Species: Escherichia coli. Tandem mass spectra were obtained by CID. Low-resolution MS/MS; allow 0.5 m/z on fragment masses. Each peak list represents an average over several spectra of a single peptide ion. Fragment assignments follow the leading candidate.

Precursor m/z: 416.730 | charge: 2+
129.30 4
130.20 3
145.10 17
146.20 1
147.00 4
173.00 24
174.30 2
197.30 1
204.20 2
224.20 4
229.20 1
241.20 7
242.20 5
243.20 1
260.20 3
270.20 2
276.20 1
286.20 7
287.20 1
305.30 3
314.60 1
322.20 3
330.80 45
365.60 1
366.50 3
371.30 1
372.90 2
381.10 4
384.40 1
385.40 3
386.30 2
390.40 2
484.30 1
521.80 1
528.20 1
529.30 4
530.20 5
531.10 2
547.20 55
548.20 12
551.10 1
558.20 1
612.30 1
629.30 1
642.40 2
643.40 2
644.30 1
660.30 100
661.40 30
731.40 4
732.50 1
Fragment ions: y1 = 147.00 | y2 = 204.20 | y3 = 305.30 | y5 = 547.20 | y6 = 660.30 | y6++ = 330.80 | y7 = 731.40 | b2 = 173.00 | b3 = 286.20 | y5-H2O = 529.30 | y5-NH3 = 530.20 | y6-NH3 = 643.40 | a2 = 145.10 | y5-NH3 isotope = 531.10 | y5 isotope = 548.20 | y6 isotope = 661.40 | y7 isotope = 732.50
Candidate peptides:
  TAIQNTGK - very strong
Chemical formula: C34H61N11O13
Intensity explained: 82%
Protein: Uncharacterized protein YncE (yncE, P76116)
Position in protein: 178-185
Organism: Escherichia coli
Order not fixed by the main ion series: Q4-N5